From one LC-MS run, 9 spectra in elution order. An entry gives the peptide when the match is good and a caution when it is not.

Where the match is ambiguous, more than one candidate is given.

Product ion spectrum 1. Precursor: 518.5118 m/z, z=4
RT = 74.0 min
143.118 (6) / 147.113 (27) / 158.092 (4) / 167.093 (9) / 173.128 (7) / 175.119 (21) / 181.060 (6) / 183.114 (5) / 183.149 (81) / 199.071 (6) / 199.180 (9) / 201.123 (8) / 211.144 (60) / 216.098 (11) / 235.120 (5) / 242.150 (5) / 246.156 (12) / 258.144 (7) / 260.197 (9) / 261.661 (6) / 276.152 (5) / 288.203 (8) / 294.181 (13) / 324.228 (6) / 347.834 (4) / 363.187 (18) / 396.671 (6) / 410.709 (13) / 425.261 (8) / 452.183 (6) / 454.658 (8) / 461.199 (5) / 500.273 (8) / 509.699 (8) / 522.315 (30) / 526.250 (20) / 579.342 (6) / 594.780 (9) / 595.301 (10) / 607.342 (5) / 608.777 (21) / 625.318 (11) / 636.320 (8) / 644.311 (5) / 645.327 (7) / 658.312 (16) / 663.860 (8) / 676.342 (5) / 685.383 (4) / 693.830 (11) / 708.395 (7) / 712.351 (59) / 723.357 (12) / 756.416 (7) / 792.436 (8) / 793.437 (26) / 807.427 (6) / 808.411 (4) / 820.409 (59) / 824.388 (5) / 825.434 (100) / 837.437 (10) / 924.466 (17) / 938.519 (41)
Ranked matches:
1. HEEH(cam)ERPPFVAYPHLR (0.15)
2. H(cam)EEHERPPFVAYPHLR (0.10)
3. other (0.75)
Marked peaks (top candidate): y1-NH3 (158.092), y1 (175.119), y4++ (261.661), y2 (288.203), y3 (425.261), y4 (522.315), b9++ (608.777), y15+++ (645.327), b10++ (658.312), y5 (685.383), b11++ (693.830), y6 (756.416)

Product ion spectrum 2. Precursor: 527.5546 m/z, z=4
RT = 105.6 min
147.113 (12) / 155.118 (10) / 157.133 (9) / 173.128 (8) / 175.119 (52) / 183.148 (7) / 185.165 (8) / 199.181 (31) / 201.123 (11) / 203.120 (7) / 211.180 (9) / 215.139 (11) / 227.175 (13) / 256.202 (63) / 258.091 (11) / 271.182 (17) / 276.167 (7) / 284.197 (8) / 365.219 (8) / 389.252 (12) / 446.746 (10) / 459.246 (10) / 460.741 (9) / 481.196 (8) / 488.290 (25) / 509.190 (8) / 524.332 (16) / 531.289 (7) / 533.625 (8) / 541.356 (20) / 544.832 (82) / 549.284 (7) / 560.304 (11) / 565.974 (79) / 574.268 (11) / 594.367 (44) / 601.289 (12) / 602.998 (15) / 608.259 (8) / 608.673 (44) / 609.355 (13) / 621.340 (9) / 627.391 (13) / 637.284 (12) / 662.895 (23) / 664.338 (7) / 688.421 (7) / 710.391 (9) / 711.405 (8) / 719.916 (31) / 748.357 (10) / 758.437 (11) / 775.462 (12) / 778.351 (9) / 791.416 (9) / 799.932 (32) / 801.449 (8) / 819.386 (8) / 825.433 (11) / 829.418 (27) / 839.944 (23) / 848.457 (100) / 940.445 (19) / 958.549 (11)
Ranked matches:
1. (cam)-IIKPC(cam)NHVLSLSFPIRR (0.40)
2. IIK(cam)PC(cam)NHVLSLSFPIRR (0.30)
3. other (0.30)
Marked peaks (top candidate): internal LS-CO (173.128), y1 (175.119), internal LS (201.123), a2 (256.202), internal PC(cam) (258.091), y4++ (271.182), b2 (284.197), b7++ (460.741), y8++ (488.290), internal PC(cam)NH (509.190), y4-NH3 (524.332), y13+++ (533.625), y4 (541.356), y9++ (544.832), y14+++ (565.974), y10++ (594.367), internal PC(cam)NHV (608.259), y15+++ (608.673), y11++ (662.895), y5 (688.421), b12++ (710.391), y12-NH3++ (711.405), y12++ (719.916), y6-NH3 (758.437), y6 (775.462), y13-NH3++ (791.416), y13++ (799.932), y14-NH3++ (839.944), y14++ (848.457), y8-NH3 (958.549)

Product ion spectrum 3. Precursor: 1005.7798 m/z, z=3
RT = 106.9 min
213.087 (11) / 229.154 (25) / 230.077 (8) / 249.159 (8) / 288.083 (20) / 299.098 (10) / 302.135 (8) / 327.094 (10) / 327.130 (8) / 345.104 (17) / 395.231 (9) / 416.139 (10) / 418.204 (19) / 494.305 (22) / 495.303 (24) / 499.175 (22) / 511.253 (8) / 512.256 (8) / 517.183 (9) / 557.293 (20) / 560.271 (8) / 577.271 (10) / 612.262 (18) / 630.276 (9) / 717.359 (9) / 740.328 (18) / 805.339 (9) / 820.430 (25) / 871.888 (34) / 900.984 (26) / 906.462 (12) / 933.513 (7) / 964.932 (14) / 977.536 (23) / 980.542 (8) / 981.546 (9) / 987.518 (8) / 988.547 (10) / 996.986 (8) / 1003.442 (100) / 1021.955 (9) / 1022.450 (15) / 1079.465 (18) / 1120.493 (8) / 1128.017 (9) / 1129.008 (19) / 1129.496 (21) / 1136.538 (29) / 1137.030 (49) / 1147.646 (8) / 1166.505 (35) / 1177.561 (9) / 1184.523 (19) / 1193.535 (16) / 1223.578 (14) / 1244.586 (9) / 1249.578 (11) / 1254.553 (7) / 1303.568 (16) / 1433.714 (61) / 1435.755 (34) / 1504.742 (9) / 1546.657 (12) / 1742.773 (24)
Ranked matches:
1. N(deam)GGNATLQVDNWPVNEHYPTGNTDNER via the M+2 peak (0.60)
2. NGGN(deam)ATLQVDNWPVNEHYPTGNTDNER via the M+2 peak (0.30)
Taxon: Mus musculus
Marked peaks (top candidate): b3 (230.077), b4-NH3 (327.094), y3 (418.204), b6-NH3 (499.175), internal PVNEH (577.271), b7-NH3 (612.262), b8-NH3 (740.328), y7 (805.339), y15++ (871.888), y16++ (964.932), y9 (1003.442), y17++ (1021.955), y17++ 13C (1022.450), y18++ (1079.465), y19-NH3++ (1120.493), y19++ (1129.008), y10 (1166.505), y20-NH3++ (1184.523), y21++ (1249.578), b12-NH3 (1254.553), y11 (1303.568), y13 (1546.657), y15 (1742.773)

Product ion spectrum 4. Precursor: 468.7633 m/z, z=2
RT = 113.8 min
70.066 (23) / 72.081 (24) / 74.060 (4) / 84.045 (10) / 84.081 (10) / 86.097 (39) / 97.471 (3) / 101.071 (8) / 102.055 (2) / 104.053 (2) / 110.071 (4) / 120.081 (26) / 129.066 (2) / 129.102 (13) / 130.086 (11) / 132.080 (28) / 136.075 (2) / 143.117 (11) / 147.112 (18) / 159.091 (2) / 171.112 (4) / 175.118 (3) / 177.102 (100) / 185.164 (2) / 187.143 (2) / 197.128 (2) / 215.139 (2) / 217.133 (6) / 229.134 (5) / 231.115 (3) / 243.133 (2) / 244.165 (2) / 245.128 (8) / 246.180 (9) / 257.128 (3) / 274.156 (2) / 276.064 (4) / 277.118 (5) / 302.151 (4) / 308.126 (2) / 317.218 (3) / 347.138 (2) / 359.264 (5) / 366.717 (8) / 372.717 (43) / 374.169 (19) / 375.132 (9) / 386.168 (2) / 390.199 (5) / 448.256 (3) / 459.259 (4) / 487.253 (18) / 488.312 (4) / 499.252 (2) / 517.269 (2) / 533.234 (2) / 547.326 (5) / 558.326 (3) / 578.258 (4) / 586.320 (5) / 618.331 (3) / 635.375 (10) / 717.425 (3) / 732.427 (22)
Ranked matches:
1. (cam)-FPFELVK (0.65)
2. (cam)-FPFEIVK (0.20)
Marked peaks (top candidate): imm. P (70.066), imm. V (72.081), imm. E-H2O (84.045), imm. K-NH3 (84.081), imm. L/I (86.097), imm. E (102.055), imm. F (120.081), y1-H2O (129.102), y1-NH3 (130.086), y1 (147.112), a1 (177.102), internal EL-CO (215.139), internal PF-CO (217.133), internal EL (243.133), internal PF (245.128), y2 (246.180), a2 (274.156), internal FE (277.118), b2 (302.151), y3 (359.264), y6++ (366.717), internal PFE (374.169), internal FEL (390.199), internal PFEL (487.253), b4 (578.258), internal PFELV (586.320), y5 (635.375), y6 (732.427)

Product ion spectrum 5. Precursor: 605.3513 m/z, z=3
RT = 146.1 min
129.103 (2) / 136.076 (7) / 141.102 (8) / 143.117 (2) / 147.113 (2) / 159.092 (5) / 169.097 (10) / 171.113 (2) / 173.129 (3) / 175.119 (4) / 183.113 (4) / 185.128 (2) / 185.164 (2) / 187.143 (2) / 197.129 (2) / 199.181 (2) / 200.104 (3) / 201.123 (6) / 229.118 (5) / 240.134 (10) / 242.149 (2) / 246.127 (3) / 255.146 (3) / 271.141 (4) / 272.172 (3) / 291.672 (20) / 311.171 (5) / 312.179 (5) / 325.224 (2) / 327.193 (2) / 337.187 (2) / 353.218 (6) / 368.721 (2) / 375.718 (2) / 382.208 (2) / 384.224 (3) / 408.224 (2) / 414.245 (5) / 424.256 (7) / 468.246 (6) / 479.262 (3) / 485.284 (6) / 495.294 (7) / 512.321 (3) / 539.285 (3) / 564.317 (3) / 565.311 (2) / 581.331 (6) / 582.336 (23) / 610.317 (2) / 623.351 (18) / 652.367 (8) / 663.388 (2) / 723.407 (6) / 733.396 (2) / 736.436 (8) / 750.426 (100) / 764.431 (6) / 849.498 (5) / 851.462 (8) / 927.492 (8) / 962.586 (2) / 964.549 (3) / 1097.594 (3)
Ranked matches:
1. LDPAALAAQLVPAPAAAPR via the M+1 peak (0.90)
Matched intensity: 75%
Residues whose order the peaks leave open: L1-D2, P3-A5
Marked peaks: internal PA-CO (141.102), internal PA (169.097), y1 (175.119), internal AL (185.128), internal VP (197.129), internal AQ (200.104), a2 (201.123), b2 (229.118), internal PAA (240.134), internal QL (242.149), y2-NH3 (255.146), internal AAQ (271.141), y2 (272.172), y6++ (291.672), internal APAA (311.171), y7++ (327.193), internal PAPA (337.187), internal PAAL (353.218), y8++ (375.718), internal LAAQ (384.224), internal PAPAA (408.224), y4 (414.245), internal PAALA (424.256), b5 (468.246), internal PAPAAA (479.262), y5 (485.284), internal PAALAA (495.294), y6-NH3 (565.311), b6 (581.331), y6 (582.336), b7 (652.367), b8 (723.407), y8-NH3 (733.396), y8 (750.426), y9 (849.498), b9 (851.462), y10 (962.586), b10 (964.549)

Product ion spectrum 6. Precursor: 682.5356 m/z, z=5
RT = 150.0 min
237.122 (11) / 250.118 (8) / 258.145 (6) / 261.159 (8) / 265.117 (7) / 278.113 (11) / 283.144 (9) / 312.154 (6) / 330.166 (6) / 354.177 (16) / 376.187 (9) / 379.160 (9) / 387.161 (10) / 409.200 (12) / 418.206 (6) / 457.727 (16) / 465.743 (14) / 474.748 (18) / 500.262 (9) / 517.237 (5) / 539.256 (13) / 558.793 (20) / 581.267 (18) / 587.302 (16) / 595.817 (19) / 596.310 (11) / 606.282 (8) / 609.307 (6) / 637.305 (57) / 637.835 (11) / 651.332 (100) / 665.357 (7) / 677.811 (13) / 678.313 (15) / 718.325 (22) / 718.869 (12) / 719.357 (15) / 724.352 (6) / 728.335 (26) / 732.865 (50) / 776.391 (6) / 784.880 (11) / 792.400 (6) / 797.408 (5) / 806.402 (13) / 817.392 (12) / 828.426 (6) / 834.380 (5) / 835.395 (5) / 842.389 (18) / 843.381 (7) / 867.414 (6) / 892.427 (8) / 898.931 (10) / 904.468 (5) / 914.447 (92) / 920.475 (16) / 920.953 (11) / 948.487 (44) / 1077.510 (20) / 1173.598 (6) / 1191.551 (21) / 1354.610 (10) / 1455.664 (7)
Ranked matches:
1. RDDLHPTLPAGQYFLN(deam)ITYNYPVHSFDGR via the M+1 peak (0.90)
Matched intensity: 80%
Taxon: Mus musculus
Residues whose order the peaks leave open: R1-D3, L4-H5, P6-T7, P9-A10, S25-R29
Marked peaks: internal TY-CO (237.122), internal YN-CO (250.118), internal FL (261.159), internal TY (265.117), internal YN (278.113), internal N(deam)IT-H2O (312.154), internal N(deam)IT (330.166), internal PAGQ (354.177), internal FLN(deam) (376.187), internal TYN (379.160), b3 (387.161), y7++ (409.200), b7++ (418.206), y8++ (457.727), b8-H2O++ (465.743), b8++ (474.748), internal PAGQY (517.237), y9++ (539.256), b10++ (558.793), y5 (581.267), b11++ (587.302), a5 (609.307), b5 (637.305), b12++ (651.332), y11++ (677.811), y11++ 13C (678.313), y6 (718.325), b13-NH3++ (724.352), y12++ (728.335), b13++ (732.865), y13++ (784.880), b14++ (806.402), y7 (817.392), y14++ (842.389), y15++ (898.931), y8 (914.447), b8 (948.487), y9 (1077.510), b11 (1173.598), y10 (1191.551), y11 (1354.610), y12 (1455.664)

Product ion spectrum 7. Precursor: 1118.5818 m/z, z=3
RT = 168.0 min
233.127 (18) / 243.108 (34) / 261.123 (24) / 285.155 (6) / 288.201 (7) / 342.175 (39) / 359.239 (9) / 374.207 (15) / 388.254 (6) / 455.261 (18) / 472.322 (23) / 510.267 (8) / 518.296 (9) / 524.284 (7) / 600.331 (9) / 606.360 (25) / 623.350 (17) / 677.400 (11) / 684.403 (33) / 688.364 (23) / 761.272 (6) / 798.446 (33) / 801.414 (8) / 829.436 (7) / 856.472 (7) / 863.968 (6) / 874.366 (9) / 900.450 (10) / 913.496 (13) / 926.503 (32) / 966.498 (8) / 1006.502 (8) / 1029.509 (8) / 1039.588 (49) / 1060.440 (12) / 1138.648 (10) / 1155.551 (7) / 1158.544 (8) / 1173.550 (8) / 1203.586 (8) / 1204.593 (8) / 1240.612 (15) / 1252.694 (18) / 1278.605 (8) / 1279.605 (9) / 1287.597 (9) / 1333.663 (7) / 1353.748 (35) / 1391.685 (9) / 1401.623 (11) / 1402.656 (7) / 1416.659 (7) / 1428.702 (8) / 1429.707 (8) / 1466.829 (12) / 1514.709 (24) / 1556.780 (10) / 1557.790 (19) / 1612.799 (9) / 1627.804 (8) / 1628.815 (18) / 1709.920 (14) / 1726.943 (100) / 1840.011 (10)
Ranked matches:
1. (cam)-GQVLSVC(cam)VEEENIIPYITNVLQNPDLALR (0.70)
2. other (0.30)
Marked peaks: internal PY-CO (233.127), b2 (243.108), internal PY (261.123), y2 (288.201), b3 (342.175), y3 (359.239), internal IPY (374.207), b4 (455.261), y4 (472.322), b5-H2O (524.284), b6-H2O (623.350), y6 (684.403), internal PYITNV (688.364), y7 (798.446), y15++ (863.968), b8 (900.450), y8 (926.503), b9 (1029.509), y9 (1039.588), y10 (1138.648), b10 (1158.544), y11 (1252.694), b11 (1287.597), y12 (1353.748), b12 (1401.623), y13 (1466.829), b13 (1514.709), b14 (1627.804), y15-NH3 (1709.920), y15 (1726.943), y16 (1840.011)

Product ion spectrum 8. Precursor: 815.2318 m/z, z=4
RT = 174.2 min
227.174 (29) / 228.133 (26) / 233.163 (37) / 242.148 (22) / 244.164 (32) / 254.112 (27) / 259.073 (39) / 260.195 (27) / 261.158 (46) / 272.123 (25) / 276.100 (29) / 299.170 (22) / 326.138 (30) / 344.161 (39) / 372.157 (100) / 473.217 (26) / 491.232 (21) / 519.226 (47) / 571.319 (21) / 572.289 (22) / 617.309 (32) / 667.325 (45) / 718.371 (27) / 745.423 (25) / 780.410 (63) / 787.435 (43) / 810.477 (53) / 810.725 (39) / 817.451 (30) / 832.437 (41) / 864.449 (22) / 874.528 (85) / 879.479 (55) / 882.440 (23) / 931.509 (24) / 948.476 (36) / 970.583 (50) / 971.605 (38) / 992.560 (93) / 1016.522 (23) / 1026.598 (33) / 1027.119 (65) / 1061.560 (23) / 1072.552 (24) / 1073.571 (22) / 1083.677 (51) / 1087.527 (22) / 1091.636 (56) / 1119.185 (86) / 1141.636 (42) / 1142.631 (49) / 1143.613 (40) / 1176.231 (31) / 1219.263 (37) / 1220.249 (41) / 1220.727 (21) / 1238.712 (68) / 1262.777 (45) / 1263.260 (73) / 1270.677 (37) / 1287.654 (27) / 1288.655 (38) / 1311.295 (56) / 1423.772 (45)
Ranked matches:
1. QM(ox)IFVPSSIALLTVLERIVPERFLQVLK via the M+2 peak (0.90)
Matched intensity: 38%
Taxon: Mus musculus
Residues whose order the peaks leave open: Q1-M2, I3-V5, S8-I9, T13-L24, Q25-V26, L27-K28
Marked peaks: y4++ (244.164), internal PSS-H2O (254.112), b2-NH3 (259.073), y2 (260.195), internal PSS (272.123), b2 (276.100), b3-NH3 (372.157), b4-NH3 (519.226), b5-CH4SO (571.319), b5-H2O (617.309), precursor-NH3++++ (810.477), precursor-NH3++++ 13C (810.725), y23+++ (874.528), y16++ (970.583), y17++ (1027.119), b10-H2O (1072.552), y18++ (1083.677), y19++ (1119.185), y21++ (1219.263), y22++ (1262.777), y23++ (1311.295)

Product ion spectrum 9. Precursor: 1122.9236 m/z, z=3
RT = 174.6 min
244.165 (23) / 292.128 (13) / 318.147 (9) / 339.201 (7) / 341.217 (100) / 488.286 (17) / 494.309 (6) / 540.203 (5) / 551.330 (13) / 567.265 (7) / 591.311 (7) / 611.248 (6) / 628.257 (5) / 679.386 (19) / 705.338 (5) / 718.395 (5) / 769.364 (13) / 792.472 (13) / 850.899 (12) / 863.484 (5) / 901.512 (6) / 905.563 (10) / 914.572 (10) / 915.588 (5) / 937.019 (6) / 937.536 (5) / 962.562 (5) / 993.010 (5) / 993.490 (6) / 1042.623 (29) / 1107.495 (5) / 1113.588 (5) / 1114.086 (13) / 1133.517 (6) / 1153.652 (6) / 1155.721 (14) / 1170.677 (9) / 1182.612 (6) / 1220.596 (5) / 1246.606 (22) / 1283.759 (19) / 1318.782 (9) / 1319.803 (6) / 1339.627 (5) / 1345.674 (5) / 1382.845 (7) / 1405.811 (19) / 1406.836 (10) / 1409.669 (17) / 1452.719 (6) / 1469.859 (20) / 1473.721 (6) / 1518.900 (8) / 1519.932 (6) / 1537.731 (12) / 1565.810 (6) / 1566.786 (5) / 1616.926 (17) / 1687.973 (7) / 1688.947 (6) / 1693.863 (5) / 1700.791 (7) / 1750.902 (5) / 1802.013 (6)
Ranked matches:
1. VAM(ox)IDETRNSLYQYFLSYLQSLLLFPPK via the M+1 peak (0.99)
Matched intensity: 54%
Taxon: Mus musculus
Residues whose order the peaks leave open: V1-M3, I4-S10, S21-L24, P27-K28
Marked peaks: y2 (244.165), internal YQ (292.128), b3 (318.147), y3 (341.217), y4 (488.286), b10++ (567.265), b12++ (705.338), b13++ (769.364), b14++ (850.899), y8 (914.572), y9 (1042.623), b10 (1133.517), y10 (1155.721), b11-CH4SO (1182.612), b11 (1246.606), y11 (1318.782), b12-CH4SO (1345.674), y12 (1405.811), b12 (1409.669), b13-CH4SO (1473.721), y13 (1518.900), b13 (1537.731), b14 (1700.791)

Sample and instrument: Organism: Mus musculus. The sample: genotype: wild type. Digestion was done with trypsin. Run on Q Exactive Plus, fragmented with HCD.